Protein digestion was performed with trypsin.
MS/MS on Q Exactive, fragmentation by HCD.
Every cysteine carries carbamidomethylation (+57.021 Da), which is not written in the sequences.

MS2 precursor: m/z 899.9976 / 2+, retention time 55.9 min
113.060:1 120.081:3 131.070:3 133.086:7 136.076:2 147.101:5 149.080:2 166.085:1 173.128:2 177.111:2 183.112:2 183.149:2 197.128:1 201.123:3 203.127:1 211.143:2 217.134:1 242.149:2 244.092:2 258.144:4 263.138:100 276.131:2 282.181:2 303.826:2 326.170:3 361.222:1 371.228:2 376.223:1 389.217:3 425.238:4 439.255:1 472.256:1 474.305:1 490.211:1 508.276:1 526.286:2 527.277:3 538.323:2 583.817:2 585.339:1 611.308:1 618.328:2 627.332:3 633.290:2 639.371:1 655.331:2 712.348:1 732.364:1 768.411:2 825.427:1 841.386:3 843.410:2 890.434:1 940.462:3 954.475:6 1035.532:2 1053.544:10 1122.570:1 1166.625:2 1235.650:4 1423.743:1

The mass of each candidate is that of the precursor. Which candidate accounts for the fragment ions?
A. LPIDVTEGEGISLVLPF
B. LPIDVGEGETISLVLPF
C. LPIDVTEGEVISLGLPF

The peptide is LPIDVTEGEVISLGLPF (C).

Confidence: near certain
Matched peaks: {"120.081": "F immonium", "166.085": "y1+", "173.128": "int(VT-CO)", "183.112": "int(VT-H2O)", "183.149": "a2+", "201.123": "int(VT)", "211.143": "b2+", "258.144": "int(SLG)", "263.138": "y2+", "326.170": "int(PID)", "371.228": "int(ISLG)", "376.223": "y3+", "425.238": "int(PIDV)", "439.255": "b4+", "526.286": "int(PIDVT)", "538.323": "b5+", "639.371": "b6+", "655.331": "int(PIDVTE)", "768.411": "b7+", "825.427": "b8+", "954.475": "b9+", "1035.532": "b10-H2O+", "1053.544": "b10+", "1166.625": "b11+", "1235.650": "b12-H2O+", "1423.743": "b14+"}